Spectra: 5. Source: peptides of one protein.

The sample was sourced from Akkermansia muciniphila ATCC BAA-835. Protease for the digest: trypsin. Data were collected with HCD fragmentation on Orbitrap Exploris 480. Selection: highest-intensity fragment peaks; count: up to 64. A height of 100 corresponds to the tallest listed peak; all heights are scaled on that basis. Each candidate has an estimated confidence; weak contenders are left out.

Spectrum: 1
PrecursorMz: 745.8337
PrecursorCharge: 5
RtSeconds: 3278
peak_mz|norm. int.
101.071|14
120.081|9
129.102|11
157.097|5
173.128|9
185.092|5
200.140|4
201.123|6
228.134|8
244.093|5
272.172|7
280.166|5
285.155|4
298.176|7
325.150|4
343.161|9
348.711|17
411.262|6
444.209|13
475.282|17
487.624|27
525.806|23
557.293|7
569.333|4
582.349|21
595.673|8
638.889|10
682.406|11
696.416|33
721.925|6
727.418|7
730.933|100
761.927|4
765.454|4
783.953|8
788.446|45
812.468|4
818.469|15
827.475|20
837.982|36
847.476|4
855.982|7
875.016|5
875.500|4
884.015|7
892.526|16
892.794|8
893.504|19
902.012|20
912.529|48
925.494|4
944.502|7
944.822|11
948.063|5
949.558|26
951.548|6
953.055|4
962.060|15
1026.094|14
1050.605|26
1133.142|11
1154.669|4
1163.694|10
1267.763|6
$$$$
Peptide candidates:
- SLNEIKDKLLELGLSLGVQVDPSLLTGPVPQAKPR (prob. 99%)
Matched peaks: 730.933 [y14^2], 912.529 [b17^2], 788.446 [y15^2], 837.982 [y16^2], 696.416 [y6], 487.624 [y14^3], 1050.605 [y10], 949.558 [y9], 525.806 [y10^2], 582.349 [y11^2], 827.475 [b15^2], 902.012 [y17^2], 893.504 [y17-NH3^2], 475.282 [y9^2], 348.711 [y6^2], 818.469 [b15-H2O^2], 962.060 [b18^2], 101.071 [imm Q], 1026.094 [b19^2], 444.209 [b4], 129.102 [int GV-CO], 1133.142 [b21^2], 682.406 [y13^2], 638.889 [y12^2], 1163.694 [y11], 173.128 [a2], 343.161 [int QVD], 228.134 [int LN], 783.953 [b14^2], 298.176 [int PSL], 727.418 [b13^2], 557.293 [b5], 272.172 [y2], 884.015 [b16^2], 201.123 [b2], 721.925 [y14-H2O^2], 411.262 [int PSLL], 951.548 [y18^2], 157.097 [int GV], 185.092 [int PS], 280.166 [int PSL-H2O], 875.016 [b16-H2O^2], 244.093 [int NE], 569.333 [b10-NH3^2], 1154.669 [b10], 953.055 [b18-H2O^2], 200.140 [int AK], 285.155 [int GVQ]

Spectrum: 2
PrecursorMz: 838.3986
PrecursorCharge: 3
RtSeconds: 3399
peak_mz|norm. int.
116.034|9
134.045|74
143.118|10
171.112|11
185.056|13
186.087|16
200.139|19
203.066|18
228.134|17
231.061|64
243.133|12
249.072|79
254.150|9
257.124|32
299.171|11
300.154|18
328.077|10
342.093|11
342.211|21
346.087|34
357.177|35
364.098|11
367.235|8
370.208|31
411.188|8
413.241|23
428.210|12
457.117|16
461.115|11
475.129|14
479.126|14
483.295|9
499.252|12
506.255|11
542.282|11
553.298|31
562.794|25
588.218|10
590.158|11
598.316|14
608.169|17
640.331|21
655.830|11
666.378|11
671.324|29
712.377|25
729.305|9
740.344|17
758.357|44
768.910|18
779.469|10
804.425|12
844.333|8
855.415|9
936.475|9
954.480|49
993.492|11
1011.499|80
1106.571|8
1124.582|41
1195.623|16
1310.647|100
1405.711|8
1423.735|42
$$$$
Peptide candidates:
- LGLEEESPVGLADLIAANIEDDDD (prob. 99%)
Matched peaks: 1310.647 [b13], 1011.499 [b10], 249.072 [y2], 134.045 [y1], 231.061 [y2-H2O], 954.480 [b9], 758.357 [b7], 1423.735 [b14], 1124.582 [b11], 357.177 [int NIE], 346.087 [y3-H2O], 257.124 [int AAN], 553.298 [int PVGLAD], 370.208 [int IAAN], 671.324 [b6], 413.241 [b4], 200.139 [int NI-CO], 300.154 [int GLE], 608.169 [y5], 228.134 [int NI], 740.344 [b7-H2O], 186.087 [int AN], 1195.623 [b12], 479.126 [y4], 475.129 [int EDDD], 428.210 [int ANIE], 243.133 [int LE], 542.282 [b5], 461.115 [y4-H2O], 590.158 [y5-H2O], 299.171 [int ANI], 364.098 [y3], 171.112 [b2], 993.492 [b10-H2O], 143.118 [a2], 855.415 [b8], 116.034 [y1-H2O], 254.150 [int PVG], 936.475 [b9-H2O], 1405.711 [b14-H2O], 1106.571 [b11-H2O], 367.235 [int PVGL]

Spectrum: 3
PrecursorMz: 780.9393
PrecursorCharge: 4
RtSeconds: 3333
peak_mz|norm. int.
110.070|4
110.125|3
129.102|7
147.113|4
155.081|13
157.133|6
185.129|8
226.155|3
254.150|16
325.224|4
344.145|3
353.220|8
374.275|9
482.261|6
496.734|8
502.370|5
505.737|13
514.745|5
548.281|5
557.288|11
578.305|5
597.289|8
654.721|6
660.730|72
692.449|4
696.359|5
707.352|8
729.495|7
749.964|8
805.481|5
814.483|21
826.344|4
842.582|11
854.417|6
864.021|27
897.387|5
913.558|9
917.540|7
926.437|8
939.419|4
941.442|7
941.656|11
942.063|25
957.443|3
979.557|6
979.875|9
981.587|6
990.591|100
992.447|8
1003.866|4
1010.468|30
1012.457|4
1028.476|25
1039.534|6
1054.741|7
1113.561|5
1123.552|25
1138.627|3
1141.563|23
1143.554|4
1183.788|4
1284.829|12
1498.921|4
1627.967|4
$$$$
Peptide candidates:
- IAGAQHEFSSLPGVVEDVTEIVLNLKKVK (prob. 99%)
Matched peaks: 990.591 [y18^2], 660.730 [y18^3], 1010.468 [b10-H2O], 864.021 [y15^2], 1123.552 [b11-H2O], 1028.476 [b10], 942.063 [y17^2], 1141.563 [b11], 814.483 [y14^2], 254.150 [int PGV], 155.081 [int PG], 505.737 [b10-H2O^2], 1284.829 [y11], 842.582 [y7], 941.656 [y8], 374.275 [y3], 913.558 [y16^2], 597.289 [int PGVVED], 707.352 [b7], 749.964 [y13^2], 185.129 [b2], 353.220 [int PGVV], 729.495 [y6], 1054.741 [y9], 941.442 [b9], 129.102 [y1-H2O], 981.587 [y18-H2O^2], 157.133 [a2], 482.261 [int PGVVE], 854.417 [b8], 514.745 [b10^2], 805.481 [y22^3], 502.370 [y4], 578.305 [b6], 1183.788 [y10], 110.070 [imm H], 147.113 [y1], 692.449 [y12^2], 1498.921 [y13], 1627.967 [y14], 344.145 [int VED]

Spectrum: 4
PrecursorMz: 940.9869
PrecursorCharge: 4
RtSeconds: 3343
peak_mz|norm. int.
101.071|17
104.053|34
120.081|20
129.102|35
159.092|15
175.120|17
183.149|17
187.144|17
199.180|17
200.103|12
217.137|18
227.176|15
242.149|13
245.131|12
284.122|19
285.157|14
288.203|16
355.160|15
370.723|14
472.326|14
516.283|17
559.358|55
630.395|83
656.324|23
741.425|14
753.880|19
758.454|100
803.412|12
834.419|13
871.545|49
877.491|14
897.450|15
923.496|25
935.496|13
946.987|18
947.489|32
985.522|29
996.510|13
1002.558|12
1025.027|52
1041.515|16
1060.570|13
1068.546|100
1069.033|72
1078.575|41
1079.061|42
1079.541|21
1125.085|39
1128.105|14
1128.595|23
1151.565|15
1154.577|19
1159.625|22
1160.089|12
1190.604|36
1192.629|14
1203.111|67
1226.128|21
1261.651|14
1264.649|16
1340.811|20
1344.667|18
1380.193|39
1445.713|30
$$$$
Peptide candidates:
- VGQMTDYDKLILEVWTDGRIAPADAMLQASAILR (prob. 90%)
Matched peaks: 758.454 [y7], 630.395 [y6], 1203.111 [b21^2], 559.358 [y5], 871.545 [y8], 1078.575 [y20^2], 1380.193 [b25^2], 129.102 [a2], 104.053 [imm M], 947.489 [b16^2 iso1], 1445.713 [b26^2], 985.522 [y19^2], 753.880 [b13^2], 217.137 [int ML-CO], 946.987 [b16^2], 1344.667 [b24^2], 101.071 [imm Q], 175.120 [y1], 199.180 [int LI-CO], 288.203 [y2], 227.176 [int LI], 355.160 [int APAD], 159.092 [imm W], 472.326 [y4], 370.723 [y7-H2O^2], 285.157 [b3], 877.491 [y17^2], 1128.105 [y21^2], 1192.629 [y22^2], 741.425 [y7-NH3], 242.149 [int LQ], 803.412 [b14^2], 200.103 [int QA], 245.131 [int ML]

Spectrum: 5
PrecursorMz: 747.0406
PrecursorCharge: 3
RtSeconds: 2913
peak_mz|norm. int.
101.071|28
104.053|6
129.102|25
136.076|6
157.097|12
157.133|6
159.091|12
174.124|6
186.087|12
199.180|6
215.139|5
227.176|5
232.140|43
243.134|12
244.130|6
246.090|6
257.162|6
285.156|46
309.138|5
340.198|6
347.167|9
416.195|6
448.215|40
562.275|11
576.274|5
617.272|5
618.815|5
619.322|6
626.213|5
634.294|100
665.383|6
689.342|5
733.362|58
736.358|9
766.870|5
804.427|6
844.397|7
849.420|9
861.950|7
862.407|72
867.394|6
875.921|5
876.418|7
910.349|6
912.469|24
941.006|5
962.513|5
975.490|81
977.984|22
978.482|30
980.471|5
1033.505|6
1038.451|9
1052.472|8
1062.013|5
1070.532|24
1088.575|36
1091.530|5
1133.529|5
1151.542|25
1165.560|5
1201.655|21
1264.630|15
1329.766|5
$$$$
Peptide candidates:
- VGQMTDYDKLILEVWTDGR (prob. 99%)
Matched peaks: 634.294 [y5], 975.490 [y8], 862.407 [y7], 733.362 [y6], 285.156 [b3], 232.140 [y2], 448.215 [y4], 1088.575 [y9], 978.482 [y16^2 iso1], 101.071 [imm Q], 129.102 [a2], 1151.542 [b10], 912.469 [y15^2], 1070.532 [y18^2], 977.984 [y16^2], 1201.655 [y10], 1264.630 [b11], 186.087 [int GQ], 243.134 [int LE], 159.091 [imm W], 157.097 [b2], 1038.451 [b9], 347.167 [y3], 861.950 [y14^2], 844.397 [y7-H2O], 136.076 [imm Y], 804.427 [y13^2], 257.162 [a3], 665.383 [y11^2], 244.130 [int DK], 910.349 [b8], 104.053 [imm M], 416.195 [b4], 199.180 [int LI-CO], 1033.505 [y17-NH3^2], 617.272 [y5-NH3], 1133.529 [b10-H2O], 1062.013 [y18-NH3^2], 576.274 [b10^2], 215.139 [int LE-CO], 309.138 [y5-NH3^2], 1329.766 [y11], 227.176 [int LI]

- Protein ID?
  DNA-directed RNA polymerase subunit alpha (rpoA, B2UL53).

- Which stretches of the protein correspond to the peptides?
  IAGAQHEFSSLPGVVEDVTEIVLNLKKVK (75-103), VGQMTDYDKLILEVWTDGR (202-220), VGQMTDYDKLILEVWTDGRIAPADAMLQASAILR (202-235), SLNEIKDKLLELGLSLGVQVDPSLLTGPVPQAKPR (316-350), LGLEEESPVGLADLIAANIEDDDD (351-374).

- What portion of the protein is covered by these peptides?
  122 out of 374 residues (33%).